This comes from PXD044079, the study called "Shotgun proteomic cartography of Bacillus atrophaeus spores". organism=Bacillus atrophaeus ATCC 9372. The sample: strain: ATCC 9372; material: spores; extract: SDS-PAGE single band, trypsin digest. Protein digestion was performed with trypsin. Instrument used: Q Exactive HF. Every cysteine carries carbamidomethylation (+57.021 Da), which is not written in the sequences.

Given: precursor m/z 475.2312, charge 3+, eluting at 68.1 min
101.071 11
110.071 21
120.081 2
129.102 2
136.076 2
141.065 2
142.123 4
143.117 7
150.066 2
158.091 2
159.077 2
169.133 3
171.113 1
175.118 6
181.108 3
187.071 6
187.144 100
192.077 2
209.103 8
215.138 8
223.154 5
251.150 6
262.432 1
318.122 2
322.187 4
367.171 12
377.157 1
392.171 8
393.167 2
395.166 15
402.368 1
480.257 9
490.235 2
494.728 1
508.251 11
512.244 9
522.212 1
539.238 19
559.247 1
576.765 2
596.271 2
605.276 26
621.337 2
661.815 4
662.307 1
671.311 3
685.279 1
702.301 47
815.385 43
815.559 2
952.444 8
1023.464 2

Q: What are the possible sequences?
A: TLGEAHLYFGCR 0.99

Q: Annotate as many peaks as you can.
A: 110.071 [immonium H], 120.081 [immonium F], 136.076 [immonium Y], 143.117 [internal-LG-CO], 158.091 [y(1)-NH3], 159.077 [internal-GE-CO], 171.113 [internal-LG], 175.118 [y(1)], 181.108 [internal-AH-CO], 187.071 [internal-GE], 187.144 [a(2)], 209.103 [internal-AH], 215.138 [b(2)], 223.154 [internal-HL-CO], 251.150 [internal-HL], 318.122 [y(2)-NH3], 322.187 [internal-AHL], 392.171 [y(3)], 395.166 [internal-GEAH], 512.244 [y(8) 2+], 522.212 [y(4)-NH3], 539.238 [y(4)], 576.765 [y(9) 2+], 596.271 [y(10)-H2O 2+], 605.276 [y(10) 2+], 661.815 [y(11) 2+], 685.279 [y(5)-NH3], 702.301 [y(5)], 815.385 [y(6)], 952.444 [y(7)]